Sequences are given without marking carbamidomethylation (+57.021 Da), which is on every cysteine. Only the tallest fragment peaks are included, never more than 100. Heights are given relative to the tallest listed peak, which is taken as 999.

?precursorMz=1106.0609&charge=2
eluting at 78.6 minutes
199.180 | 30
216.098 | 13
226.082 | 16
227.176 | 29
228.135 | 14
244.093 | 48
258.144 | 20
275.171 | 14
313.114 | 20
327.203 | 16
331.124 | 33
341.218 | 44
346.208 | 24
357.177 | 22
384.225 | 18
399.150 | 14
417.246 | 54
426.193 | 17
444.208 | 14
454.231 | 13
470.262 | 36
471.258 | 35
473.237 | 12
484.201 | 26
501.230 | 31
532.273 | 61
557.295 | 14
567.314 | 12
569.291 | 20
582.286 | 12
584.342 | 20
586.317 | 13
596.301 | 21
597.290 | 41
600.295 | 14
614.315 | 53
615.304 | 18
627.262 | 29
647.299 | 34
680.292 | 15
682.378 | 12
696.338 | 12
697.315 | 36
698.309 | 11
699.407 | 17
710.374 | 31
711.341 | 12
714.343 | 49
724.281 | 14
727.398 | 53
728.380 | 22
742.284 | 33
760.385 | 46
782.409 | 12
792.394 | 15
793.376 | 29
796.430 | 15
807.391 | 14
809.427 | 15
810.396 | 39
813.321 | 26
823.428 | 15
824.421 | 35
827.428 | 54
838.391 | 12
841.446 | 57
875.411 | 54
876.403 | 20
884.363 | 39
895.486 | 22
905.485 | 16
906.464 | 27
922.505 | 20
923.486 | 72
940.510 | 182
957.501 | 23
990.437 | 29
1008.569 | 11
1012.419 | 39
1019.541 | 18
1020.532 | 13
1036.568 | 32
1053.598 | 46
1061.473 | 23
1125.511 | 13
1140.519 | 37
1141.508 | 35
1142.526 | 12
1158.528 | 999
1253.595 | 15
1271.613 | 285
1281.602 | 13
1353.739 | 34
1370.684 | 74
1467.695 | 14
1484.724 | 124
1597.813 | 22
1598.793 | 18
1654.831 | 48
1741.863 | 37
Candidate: IINESGLNVIPADDLDDAAQK (0.99)
Matched intensity: 76%
Bond coverage: 18 of 20
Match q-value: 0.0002
From protein: Succinate--CoA ligase [ADP-forming] subunit beta (sucC, A0ABX6EHY9)
Protein positions: 370-390
Residues whose order the peaks leave open: Q20-K21
Explained peaks: 199.18 [a2]; 216.10 [internal-NE-CO]; 226.08 [internal-NE-H2O]; 227.18 [b2]; 228.14 [internal-IN]; 244.09 [internal-NE]; 258.14 [y2-NH3]; 275.17 [y2]; 313.11 [internal-NES-H2O]; 327.20 [internal-LNV]; 331.12 [internal-NES]; 341.22 [b3]; 346.21 [y3]; 357.18 [internal-INE]; 384.23 [internal-GLNV]; 399.15 [internal-PADD]; 417.25 [y4]; 444.21 [internal-INES]; 470.26 [b4]; 532.27 [y5]; 557.30 [b5]; 586.32 [a6]; 596.30 [b6-H2O]; 597.29 [b6-NH3]; 614.32 [b6]; 627.26 [internal-PADDLD]; 647.30 [y6]; 699.41 [a7]; 710.37 [b7-NH3]; 727.40 [b7]; 760.39 [y7]; 823.43 [b8-H2O]; 824.42 [b8-NH3]; 841.45 [b8]; 875.41 [y8]; 922.51 [b9-H2O]; 923.49 [b9-NH3]; 940.51 [b9]; 990.44 [y9]; 1036.57 [b10-NH3]; 1053.60 [b10]; 1061.47 [y10]; 1140.52 [y11-H2O]; 1141.51 [y11-NH3]; 1158.53 [y11]; 1253.60 [y12-H2O]; 1271.61 [y12]; 1370.68 [y13]; 1467.70 [y14-NH3]; 1484.72 [y14]; 1597.81 [y15]; 1654.83 [y16]; 1741.86 [y17]

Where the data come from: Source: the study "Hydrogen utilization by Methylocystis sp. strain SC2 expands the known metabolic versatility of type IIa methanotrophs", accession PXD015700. The biological material was derived from Methylocystis hydrogenophila. The sample: strain: SC2; material: cells. Proteins were cut into peptides with trypsin. Spectra were acquired on Q Exactive.